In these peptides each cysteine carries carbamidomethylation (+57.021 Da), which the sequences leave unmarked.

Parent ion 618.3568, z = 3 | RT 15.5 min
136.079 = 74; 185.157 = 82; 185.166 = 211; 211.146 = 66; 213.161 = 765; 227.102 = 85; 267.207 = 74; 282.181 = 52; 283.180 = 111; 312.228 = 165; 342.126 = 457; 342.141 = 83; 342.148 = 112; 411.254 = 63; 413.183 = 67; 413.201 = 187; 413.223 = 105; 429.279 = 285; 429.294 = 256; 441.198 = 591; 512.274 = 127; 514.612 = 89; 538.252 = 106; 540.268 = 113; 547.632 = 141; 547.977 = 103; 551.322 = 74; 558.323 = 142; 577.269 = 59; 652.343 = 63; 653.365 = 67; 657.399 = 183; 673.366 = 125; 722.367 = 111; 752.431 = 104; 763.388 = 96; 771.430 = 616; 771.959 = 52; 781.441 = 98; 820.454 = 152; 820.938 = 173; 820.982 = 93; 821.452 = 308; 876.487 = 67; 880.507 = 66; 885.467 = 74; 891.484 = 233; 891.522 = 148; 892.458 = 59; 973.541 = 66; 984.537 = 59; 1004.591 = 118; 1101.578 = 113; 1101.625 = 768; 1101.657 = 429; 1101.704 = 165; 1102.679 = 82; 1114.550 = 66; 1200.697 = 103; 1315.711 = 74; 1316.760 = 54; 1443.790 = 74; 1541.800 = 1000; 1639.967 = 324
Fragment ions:
  185.166 a(2)
  213.161 b(2)
  227.102 internal-PE
  282.181 internal-PIA
  312.228 b(3)
  342.126 internal-PED
  429.279 y(4)
  441.198 internal-VPED
  514.612 y(14)(3+)
  538.252 internal-PEDVP
  547.632 y(15)(3+)
  551.322 y(10)(2+)
  558.323 y(5)
  657.399 y(6)
  752.431 b(7)
  820.454 y(7)
  820.938 y(15)(2+)
  891.484 y(8)
  1004.591 y(9)
  1101.625 y(10)
  1200.697 y(11)
  1315.711 y(12)
  1541.800 y(14)
Possible peptides: {"LVVPEDVPIAYVEPGKK": "99%"}
Matched intensity: 54%
Bond coverage: 11 of 16
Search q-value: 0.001
Protein's organism: Pseudomonas syringae
Precursor neutral mass: 1852.049 Da

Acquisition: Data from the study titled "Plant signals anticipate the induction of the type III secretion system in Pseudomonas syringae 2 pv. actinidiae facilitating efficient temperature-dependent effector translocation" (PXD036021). Taxon: Pseudomonas syringae. Culture supernatants concentrated (3 kDa), acetone precipitated, solubilized in urea/thiourea/CHAPS, trypsin digested; micro-LC C18, TripleTOF 5600+, DDA and DIA (SWATH) label-free. The digesting enzyme was trypsin. Spectra were acquired on TripleTOF 5600.